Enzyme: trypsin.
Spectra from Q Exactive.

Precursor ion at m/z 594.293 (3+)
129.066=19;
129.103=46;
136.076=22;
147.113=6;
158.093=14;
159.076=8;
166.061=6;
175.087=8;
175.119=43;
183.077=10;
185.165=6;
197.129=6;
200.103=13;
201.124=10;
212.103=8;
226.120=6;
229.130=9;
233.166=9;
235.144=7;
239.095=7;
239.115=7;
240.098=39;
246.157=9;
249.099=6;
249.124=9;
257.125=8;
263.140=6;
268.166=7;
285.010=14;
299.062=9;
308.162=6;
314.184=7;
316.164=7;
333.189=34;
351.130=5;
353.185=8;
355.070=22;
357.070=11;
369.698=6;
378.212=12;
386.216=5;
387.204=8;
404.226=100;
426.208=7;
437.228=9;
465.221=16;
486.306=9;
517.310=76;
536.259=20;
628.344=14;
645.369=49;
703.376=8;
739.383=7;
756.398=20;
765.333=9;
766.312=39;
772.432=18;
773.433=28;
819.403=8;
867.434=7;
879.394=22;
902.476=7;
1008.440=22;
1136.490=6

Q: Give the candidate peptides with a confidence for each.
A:
* AQQHAN[+0.9840]DLEQQLASAR (confidence 0.95)

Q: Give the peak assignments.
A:
158.093	y1-NH3
159.076	internal AS
175.119	y1
183.077	b2-NH3
200.103	b2
229.130	y2-NH3
246.157	y2
257.125	internal QQ
314.184	y6-H2O²⁺
316.164	y3-NH3
333.189	y3
378.212	y7-H2O²⁺
386.216	y4-H2O
404.226	y4
437.228	a4
465.221	b4
517.310	y5
536.259	b5
628.344	y6-NH3
645.369	y6
756.398	y7-NH3
766.312	b7
773.433	y7
879.394	b8
902.476	y8
1008.440	b9
1136.490	b10